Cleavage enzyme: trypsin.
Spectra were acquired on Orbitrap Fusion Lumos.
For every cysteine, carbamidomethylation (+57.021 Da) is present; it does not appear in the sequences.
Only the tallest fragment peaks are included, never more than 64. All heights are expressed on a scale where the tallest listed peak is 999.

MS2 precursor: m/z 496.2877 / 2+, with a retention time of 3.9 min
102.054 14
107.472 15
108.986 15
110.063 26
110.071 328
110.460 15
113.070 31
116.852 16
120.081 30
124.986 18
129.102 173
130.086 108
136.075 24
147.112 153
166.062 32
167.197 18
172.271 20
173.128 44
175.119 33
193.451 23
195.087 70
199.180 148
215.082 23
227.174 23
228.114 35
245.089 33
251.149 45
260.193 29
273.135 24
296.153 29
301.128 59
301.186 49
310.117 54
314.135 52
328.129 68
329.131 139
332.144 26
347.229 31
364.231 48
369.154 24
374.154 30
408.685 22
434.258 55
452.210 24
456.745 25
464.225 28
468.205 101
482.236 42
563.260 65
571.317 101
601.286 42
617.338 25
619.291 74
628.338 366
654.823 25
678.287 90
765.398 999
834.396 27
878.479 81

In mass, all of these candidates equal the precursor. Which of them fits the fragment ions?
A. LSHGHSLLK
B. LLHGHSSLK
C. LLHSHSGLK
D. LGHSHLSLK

(B)
b and y ions matched: 4 for A, 10 for B, 7 for C and 4 for D.

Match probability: 0.99
Peak identities: 110.07 = imm H; 129.10 = y1-H2O+; 130.09 = y1-NH3+; 147.11 = y1+; 195.09 = internal HG; 199.18 = a2+; 227.17 = b2+; 251.15 = internal LH; 260.19 = y2+; 332.14 = internal HGH; 347.23 = y3+; 364.23 = b3+; 434.26 = y4+; 571.32 = y5+; 628.34 = y6+; 765.40 = y7+; 878.48 = y8+